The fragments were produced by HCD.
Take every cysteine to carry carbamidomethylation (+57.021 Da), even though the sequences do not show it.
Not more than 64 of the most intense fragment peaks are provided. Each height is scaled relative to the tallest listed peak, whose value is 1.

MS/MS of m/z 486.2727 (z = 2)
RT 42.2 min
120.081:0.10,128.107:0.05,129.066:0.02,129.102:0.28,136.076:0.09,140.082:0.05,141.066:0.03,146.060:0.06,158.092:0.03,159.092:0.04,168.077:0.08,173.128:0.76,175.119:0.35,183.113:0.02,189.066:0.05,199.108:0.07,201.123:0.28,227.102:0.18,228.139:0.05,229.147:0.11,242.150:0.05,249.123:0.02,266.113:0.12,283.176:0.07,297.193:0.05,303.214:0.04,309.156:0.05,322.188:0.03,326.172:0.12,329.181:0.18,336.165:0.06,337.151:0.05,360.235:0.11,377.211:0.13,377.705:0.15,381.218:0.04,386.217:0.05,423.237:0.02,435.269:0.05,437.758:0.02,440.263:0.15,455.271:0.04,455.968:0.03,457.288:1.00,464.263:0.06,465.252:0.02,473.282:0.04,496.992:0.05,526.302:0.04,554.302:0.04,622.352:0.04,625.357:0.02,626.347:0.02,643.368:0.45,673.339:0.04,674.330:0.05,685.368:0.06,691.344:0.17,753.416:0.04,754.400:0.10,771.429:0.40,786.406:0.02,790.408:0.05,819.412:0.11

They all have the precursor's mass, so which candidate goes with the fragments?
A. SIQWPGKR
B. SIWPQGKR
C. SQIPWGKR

SIQWPGKR, choice A. Number of matched b and y ions: 11 for A, 6 for B and 6 for C.

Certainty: high, 99%
Assignments:
158.092	y1-NH3
159.092	imm(W)
173.128	a2
175.119	y1
183.113	b2-H2O
201.123	b2
229.147	y4 2+
242.150	internal IQ
283.176	internal PGK
303.214	y2
322.188	y5 2+
329.181	b3
360.235	y3
377.705	y6-NH3 2+
386.217	y6 2+
440.263	y4-NH3
457.288	y4
643.368	y5
754.400	y6-NH3
771.429	y6